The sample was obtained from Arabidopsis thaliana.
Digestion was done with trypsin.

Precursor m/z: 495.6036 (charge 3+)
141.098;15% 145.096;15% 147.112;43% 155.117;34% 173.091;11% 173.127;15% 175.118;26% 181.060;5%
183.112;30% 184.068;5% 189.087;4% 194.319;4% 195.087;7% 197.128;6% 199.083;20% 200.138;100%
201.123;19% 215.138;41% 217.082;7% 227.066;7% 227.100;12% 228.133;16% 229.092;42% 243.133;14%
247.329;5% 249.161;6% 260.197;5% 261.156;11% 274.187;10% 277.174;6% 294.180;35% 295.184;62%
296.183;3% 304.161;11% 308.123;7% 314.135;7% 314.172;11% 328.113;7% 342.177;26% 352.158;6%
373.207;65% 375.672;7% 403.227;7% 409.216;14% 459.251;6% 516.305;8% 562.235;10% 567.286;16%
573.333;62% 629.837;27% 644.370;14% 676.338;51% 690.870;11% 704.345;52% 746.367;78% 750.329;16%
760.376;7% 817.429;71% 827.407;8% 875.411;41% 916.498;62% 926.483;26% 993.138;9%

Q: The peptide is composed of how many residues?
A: Peptide length = 13 residues.

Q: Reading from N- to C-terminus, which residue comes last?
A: Residue: lysine (K).

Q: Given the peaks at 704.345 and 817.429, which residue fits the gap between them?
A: The peaks are 113.084 apart, matching leucine or isoleucine (L/I) with residue mass 113.084.

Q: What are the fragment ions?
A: {"147.112": "y1 +K", "373.207": "y3 +PE", "567.286": "y5 +GH", "704.345": "y6 +H", "817.429": "y7 +L", "409.216": "y7^2+", "916.498": "y8 +V", "228.133": "b2 +NI", "342.177": "b3 +N", "200.138": "a2"}

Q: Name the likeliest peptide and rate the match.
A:
* NINNIVLHGHPEK, 0.99

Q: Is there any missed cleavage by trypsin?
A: No missed cleavages.